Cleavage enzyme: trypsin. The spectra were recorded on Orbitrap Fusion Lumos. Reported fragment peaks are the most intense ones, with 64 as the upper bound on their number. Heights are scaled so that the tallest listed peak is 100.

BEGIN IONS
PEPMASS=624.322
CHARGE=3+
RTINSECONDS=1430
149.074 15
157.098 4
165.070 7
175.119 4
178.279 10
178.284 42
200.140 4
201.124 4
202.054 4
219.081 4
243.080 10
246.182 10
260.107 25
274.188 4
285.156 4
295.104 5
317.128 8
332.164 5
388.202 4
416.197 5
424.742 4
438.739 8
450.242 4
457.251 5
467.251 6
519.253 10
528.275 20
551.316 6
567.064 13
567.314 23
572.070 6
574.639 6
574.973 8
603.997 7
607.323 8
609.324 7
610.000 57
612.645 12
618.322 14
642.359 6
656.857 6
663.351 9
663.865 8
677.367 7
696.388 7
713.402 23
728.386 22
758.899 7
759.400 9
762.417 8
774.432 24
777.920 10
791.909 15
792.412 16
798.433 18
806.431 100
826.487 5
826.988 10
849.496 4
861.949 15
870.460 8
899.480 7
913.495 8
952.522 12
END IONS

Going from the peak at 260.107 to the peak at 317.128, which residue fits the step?
That is a gap of 57.021, so it matches glycine (G) (residue mass 57.021).

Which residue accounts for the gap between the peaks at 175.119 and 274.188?
For a gap of 99.069, the match is valine (V), with residue mass 99.068.

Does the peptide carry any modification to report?
Negative.

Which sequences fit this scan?
* MQGVEISDKHIEVMVR, 99%

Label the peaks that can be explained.
806.431 y14++, 260.107 b2, 728.386 y12++, 861.949 y15-NH3++, 618.322 prec-H2O+++, 243.080 b2-NH3, 777.920 y13++, 663.865 y11++, 607.323 y10++, 317.128 b3, 870.460 y15++, 416.197 b4, 175.119 y1, 388.202 y3-NH3, 285.156 internal QGV, 274.188 y2

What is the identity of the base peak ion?
m/z 806.431 is due to y14++, that is, the last 14 residues (GVEISDKHIEVMVR), charge 2+.

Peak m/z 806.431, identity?
The peak at m/z 806.431 is y14++: the last 14 residues (GVEISDKHIEVMVR), charge 2+.

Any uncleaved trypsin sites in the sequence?
Missed after K9; count 1.